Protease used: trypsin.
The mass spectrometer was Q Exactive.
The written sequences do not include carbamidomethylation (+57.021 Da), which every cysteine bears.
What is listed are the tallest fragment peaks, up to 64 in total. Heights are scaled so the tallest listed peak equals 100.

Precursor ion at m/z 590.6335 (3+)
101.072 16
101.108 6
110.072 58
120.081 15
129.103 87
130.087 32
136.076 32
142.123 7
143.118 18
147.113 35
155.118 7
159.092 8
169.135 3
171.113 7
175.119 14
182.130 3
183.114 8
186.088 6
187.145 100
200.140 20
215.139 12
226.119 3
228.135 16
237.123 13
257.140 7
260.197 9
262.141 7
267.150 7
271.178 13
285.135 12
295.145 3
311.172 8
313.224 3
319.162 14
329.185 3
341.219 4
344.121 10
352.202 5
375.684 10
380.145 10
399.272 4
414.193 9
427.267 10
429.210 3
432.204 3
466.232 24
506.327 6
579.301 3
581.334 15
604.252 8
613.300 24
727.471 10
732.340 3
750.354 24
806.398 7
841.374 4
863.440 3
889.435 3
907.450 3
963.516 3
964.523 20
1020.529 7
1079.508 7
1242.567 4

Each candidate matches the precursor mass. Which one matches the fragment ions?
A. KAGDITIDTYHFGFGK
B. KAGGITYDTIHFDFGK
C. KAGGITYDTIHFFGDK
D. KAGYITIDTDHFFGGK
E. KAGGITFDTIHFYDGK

Choice C, KAGGITYDTIHFFGDK.

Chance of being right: 0.99
Explained peaks:
m/z 101.108: a1
m/z 110.072: Imm-H
m/z 120.081: b3-H2O²⁺
m/z 129.103: y1-H2O
m/z 130.087: y1-NH3
m/z 136.076: Imm-Y
m/z 143.118: int GI-CO
m/z 147.113: y1
m/z 171.113: int GI
m/z 182.130: b2-H2O
m/z 183.114: b2-NH3
m/z 186.088: int AGG
m/z 187.145: int IT-CO
m/z 200.140: b2
m/z 215.139: int IT
m/z 228.135: int GGI
m/z 257.140: int HF-CO
m/z 262.141: y2
m/z 267.150: int FF-CO
m/z 285.135: int HF
m/z 295.145: int FF
m/z 319.162: y3
m/z 329.185: int GGIT
m/z 375.684: y6²⁺
m/z 380.145: int TYD
m/z 399.272: a5
m/z 427.267: b5
m/z 432.204: int HFF
m/z 466.232: y4
m/z 579.301: b11²⁺
m/z 613.300: y5
m/z 732.340: y6-H2O
m/z 750.354: y6
m/z 806.398: b8
m/z 863.440: y7
m/z 889.435: b9-H2O
m/z 907.450: b9
m/z 1020.529: b10
m/z 1079.508: y9
m/z 1242.567: y10